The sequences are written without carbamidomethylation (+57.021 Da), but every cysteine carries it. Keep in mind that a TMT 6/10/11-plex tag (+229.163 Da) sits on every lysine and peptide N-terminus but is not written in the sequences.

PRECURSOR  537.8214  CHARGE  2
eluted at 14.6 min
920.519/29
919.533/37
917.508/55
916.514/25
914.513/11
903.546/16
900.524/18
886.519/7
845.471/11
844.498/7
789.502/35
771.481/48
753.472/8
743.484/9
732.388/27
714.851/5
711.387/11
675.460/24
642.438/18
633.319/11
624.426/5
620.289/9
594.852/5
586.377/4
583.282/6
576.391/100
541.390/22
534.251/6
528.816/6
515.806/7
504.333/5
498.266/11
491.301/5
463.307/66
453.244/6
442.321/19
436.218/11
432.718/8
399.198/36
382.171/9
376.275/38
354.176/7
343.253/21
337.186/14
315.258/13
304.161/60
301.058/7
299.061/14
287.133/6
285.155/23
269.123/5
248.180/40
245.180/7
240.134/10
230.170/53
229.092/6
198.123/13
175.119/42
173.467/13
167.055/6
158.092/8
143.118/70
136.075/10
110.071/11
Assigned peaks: y(1)+ +R 175.119 | y(2)+ +E 304.161 | y(4)+ +TE 534.251 | y(5)+ +V 633.319 | y(6)+ +V 732.388 | b(1)+ +I 343.253 | b(2)+ +V 442.321 | b(3)+ +V 541.390 | b(4)+ +T 642.438 | b(5)+ +E 771.481 | b(6)+ +E 900.524 | y(1)-NH3+ 158.092 | y(2)-NH3+ 287.133 | b(4)-H2O+ 624.426 | b(5)-H2O+ 753.472 | a(1)+ 315.258 | a(5)+ 743.484 | precursor-H2O++ 528.816 | whole tag 230.170
Sequence: IVVTEER
Assignment confidence: 99%
Next best: none close
Molecular formula: C44[13C]4H84N11[15N]O15
Bonds covered: 6 of 6
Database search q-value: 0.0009
Protein: Putative K(+)/H(+) antiporter protein (CTHT_0041200, G0SA69)
Residues: 790-796
Protein's organism: Chaetomium thermophilum
Observed mass: 1073.628 Da

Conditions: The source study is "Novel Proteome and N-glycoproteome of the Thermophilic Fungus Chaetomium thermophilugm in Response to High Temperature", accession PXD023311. The specimen is from Thermochaetoides thermophila. Conditions of this sample: strain: CGMCC 3.17990; material: mycelium; medium: CCM medium; time: 3 days growth; temperature: 30, 50 and 55 °C mixed in one TMT set; fraction: 9. The peptides come from proteins digested with trypsin. Mass spectrometer Q Exactive Plus, fragmentation HCD.